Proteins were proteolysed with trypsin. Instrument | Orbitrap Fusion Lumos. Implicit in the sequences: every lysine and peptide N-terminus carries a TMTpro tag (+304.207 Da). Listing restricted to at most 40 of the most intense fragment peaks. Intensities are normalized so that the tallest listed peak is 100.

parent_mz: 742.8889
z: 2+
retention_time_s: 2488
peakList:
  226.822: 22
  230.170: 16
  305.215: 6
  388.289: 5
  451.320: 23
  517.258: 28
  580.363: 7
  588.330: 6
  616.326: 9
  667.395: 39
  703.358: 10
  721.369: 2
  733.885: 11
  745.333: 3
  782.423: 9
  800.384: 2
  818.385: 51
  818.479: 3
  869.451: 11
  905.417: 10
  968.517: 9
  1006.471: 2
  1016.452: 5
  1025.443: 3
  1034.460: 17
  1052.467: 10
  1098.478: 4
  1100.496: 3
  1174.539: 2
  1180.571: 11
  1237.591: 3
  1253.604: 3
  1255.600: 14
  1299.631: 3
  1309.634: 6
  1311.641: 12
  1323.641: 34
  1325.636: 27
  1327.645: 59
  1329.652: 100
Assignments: {"tag ion": 305.215, "y1": 451.320, "b2": 517.258, "y2": 580.363, "a3": 588.330, "b3": 616.326, "y3": 667.395, "b4": 703.358, "prec-H2O 2+": 733.885, "y4": 782.423, "b5": 818.385, "y5": 869.451, "b6": 905.417, "y6": 968.517, "a7": 1006.471, "b7-H2O": 1016.452, "b7": 1034.460}
Match: N(-17.03)DVSDSEK 75%
Measured neutral mass: 1483.763 Da